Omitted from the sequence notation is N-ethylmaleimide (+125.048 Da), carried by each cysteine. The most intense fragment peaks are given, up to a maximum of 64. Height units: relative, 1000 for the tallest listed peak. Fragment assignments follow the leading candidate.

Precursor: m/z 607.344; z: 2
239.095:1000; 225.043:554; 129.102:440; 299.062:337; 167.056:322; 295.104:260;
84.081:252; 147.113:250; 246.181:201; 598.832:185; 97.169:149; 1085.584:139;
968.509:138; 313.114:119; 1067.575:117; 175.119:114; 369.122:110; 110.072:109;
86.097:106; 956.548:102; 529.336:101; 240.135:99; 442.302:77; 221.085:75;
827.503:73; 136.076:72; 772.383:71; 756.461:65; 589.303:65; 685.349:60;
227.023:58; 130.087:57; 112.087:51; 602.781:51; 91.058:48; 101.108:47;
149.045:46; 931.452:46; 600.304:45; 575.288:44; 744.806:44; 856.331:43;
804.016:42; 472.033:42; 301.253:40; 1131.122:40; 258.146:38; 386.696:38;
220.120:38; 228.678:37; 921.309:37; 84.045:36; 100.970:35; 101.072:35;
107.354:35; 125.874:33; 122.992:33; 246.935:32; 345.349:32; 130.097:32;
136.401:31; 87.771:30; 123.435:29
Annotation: y1 +K at 147.113, y2 +V at 246.181, y4 +PV at 442.302, y5 +S at 529.336, y7 +QV at 756.461, y8 +A at 827.503, y9 +E at 956.548, y10 +E at 1085.584, b2 +KE at 258.146, b6 at 685.349, b7 +S at 772.383, b7++ at 386.696, b9 +PV at 968.509, b10 +V at 1067.575, y1-H2O at 129.102, y1-NH3 at 130.087, b2-H2O at 240.135, a1 at 101.108, parent-NH3++ at 598.832, imm E-H2O at 84.045, imm K-NH3 at 84.081, imm Q at 101.072
Putative IDs:
  KEEAQVSPVVK | very high
Share of listed intensity explained: 37%
Protein: Zinc finger protein su(Hw) (su(Hw), P08970)
Position in protein: 718-728
Species: Drosophila melanogaster
Precursor neutral mass: 1212.673 Da
Order taken from the database: Q5-V6, P8-V9

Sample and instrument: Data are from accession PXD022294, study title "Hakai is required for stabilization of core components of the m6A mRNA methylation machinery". The analysed material came from Drosophila melanogaster. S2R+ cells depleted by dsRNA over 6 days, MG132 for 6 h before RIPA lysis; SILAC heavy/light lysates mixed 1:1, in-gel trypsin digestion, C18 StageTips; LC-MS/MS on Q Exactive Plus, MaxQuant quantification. Recorded for this sample: strain: S2R+; material: cells; genotype: control knockdown (lacZ dsRNA). For digestion, trypsin was used. Peptides were fragmented with HCD and the spectra were recorded on Q Exactive Plus.